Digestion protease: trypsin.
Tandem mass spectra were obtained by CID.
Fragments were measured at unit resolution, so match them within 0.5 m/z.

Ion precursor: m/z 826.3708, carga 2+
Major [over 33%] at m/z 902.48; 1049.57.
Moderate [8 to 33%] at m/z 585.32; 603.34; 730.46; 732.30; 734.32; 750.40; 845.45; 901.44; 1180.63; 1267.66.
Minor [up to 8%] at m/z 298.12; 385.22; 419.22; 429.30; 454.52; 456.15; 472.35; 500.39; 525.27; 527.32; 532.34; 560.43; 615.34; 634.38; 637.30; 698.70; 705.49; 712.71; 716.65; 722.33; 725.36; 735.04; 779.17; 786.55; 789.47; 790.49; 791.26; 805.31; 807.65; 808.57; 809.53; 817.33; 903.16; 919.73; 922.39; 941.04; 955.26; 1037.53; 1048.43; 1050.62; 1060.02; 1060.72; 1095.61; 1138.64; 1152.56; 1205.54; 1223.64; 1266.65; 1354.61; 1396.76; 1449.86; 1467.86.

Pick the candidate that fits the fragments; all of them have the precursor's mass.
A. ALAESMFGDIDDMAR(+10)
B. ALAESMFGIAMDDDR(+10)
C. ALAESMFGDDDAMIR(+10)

Answer: C

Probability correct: 99%
Ions assigned: 429.30 y3, 500.39 y4, 615.34 y5, 730.46 y6, 845.45 y7, 902.48 y8, 1049.57 y9, 1180.63 y10, 1267.66 y11, 634.38 y11^2, 1396.76 y12, 734.32 y13^2, 385.22 b4, 472.35 b5, 603.34 b6, 750.40 b7, 922.39 b9, 1037.53 b10, 1152.56 b11, 1223.64 b12, 1354.61 b13, 585.32 b6-H2O, 732.30 b7-H2O, 789.47 b8-H2O, 1205.54 b12-H2O, 790.49 b8-H2O 13C, 1050.62 y9 13C